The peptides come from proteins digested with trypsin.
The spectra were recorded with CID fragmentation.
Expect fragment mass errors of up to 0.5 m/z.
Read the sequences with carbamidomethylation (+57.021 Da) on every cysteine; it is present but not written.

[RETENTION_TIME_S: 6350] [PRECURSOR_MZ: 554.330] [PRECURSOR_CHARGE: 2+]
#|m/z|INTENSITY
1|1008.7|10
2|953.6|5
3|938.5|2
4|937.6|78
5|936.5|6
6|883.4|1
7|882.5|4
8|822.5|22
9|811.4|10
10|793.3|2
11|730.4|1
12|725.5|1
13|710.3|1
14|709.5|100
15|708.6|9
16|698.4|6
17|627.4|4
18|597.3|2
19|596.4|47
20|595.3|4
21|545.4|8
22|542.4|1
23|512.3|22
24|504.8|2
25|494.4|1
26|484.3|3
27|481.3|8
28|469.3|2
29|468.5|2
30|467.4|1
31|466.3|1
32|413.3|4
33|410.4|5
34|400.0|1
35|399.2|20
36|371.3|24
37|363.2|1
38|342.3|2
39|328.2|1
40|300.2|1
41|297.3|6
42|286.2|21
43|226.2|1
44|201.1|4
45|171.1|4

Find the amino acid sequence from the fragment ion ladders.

The precursor at m/z 554.330 with charge 2+ has a neutral mass of 1106.645 Da.

In the y series, reading runs from the C-terminus and begins at water plus a proton (19.018):
y? 226.2: +207.2 = an open gap
y? 297.3: +71.1 = A
y? 410.4: +113.1 = L/I
y? 481.3: +70.9 = A
y? 596.4: +115.1 = D
y? 709.5: +113.1 = L/I
y? 822.5: +113.0 = L/I
y? 937.6: +115.1 = D
y? 1008.7: +71.1 = A
Interval from the last y ion to the full peptide (MH+): 99.0 = V

b series read N-terminus first; origin at a proton (1.007):
b2 171.1: +170.1 = a gap that could be A + V, or G + L/I
b3 286.2: +115.1 = D
b4 399.2: +113.0 = L/I
b5 512.3: +113.1 = L/I
b6 627.4: +115.1 = D
b7 698.4: +71.0 = A
b8 811.4: +113.0 = L/I
b9 882.5: +71.1 = A
b10 953.6: +71.1 = A
Last b -> MH+ - H2O (whole peptide): 136.0 = an open gap

Combined: VADLLDALAA{136.0}. These steps give only the mass of each gap. Any L could be I.

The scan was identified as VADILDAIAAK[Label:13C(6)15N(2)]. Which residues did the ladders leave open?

136.0 Da is K[Label:13C(6)15N(2)], whose residues add up to 136.109.
The whole peptide comes to 1106.643 Da, against 1106.645 measured.

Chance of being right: 0.99
Explained peaks:
y_2: 226.2
y_3: 297.3
y_4: 410.4
y_5: 481.3
y_6: 596.4
y_7: 709.5
y_8: 822.5
y_9: 937.6
y_9 2+: 469.3
y_10: 1008.7
y_10 2+: 504.8
b_2: 171.1
b_3: 286.2
b_4: 399.2
b_5: 512.3
b_6: 627.4
b_7: 698.4
b_8: 811.4
b_9: 882.5
b_10: 953.6
b_10-NH3: 936.5
a_4: 371.3
a_5: 484.3
precursor-H2O 2+: 545.4
y_6 13C: 597.3
b_9 13C: 883.4
y_9 13C: 938.5